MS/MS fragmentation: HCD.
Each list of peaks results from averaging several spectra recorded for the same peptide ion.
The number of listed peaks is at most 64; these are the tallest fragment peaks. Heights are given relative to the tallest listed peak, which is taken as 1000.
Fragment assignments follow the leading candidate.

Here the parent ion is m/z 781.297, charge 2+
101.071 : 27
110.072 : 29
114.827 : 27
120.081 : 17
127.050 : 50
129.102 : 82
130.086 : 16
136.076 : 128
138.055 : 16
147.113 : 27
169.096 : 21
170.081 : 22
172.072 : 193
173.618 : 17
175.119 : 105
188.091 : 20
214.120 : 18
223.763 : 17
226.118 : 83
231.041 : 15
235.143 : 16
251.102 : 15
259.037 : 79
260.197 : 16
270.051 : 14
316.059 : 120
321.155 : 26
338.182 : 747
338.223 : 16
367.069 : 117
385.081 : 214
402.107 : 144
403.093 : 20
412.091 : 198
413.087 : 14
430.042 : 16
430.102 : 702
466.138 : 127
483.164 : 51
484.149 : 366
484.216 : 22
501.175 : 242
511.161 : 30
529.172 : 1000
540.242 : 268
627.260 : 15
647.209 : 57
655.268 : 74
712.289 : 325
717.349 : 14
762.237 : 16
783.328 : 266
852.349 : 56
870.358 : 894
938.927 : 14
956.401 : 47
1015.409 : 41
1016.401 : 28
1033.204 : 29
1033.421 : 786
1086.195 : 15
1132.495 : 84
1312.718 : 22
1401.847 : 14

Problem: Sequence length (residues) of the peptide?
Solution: 14 amino acid residues.

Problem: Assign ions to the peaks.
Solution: 175.119 = y1 +R, 338.182 = y2 +Y, 540.242 = y4 +SD, 655.268 = y5 +D, 712.289 = y6 +G, 783.328 = y7 +A, 870.358 = y8 +S, 1033.421 = y9 +Y, 1132.495 = y10 +V, 259.037 = b2 +C(pyrocam)D, 316.059 = b3 +G, 430.102 = b4 +N, 529.172 = b5 +V, 321.155 = y2-NH3, 852.349 = y8-H2O, 1015.409 = y9-H2O, 1016.401 = y9-NH3, 412.091 = b4-H2O, 511.161 = b5-H2O, 762.237 = b7-NH3, 231.041 = a2, 402.107 = a4, 501.175 = a5, 172.072 = GN internal, 214.120 = NV internal, 251.102 = YS internal, 136.076 = immonium Y, 413.087 = b4-H2O M+1

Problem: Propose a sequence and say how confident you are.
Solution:
  C(pyrocam)DGNVYSAGDSDYR (99%)

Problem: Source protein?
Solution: Glutaminase 1 (glsA1, P77454), residues 48 to 61.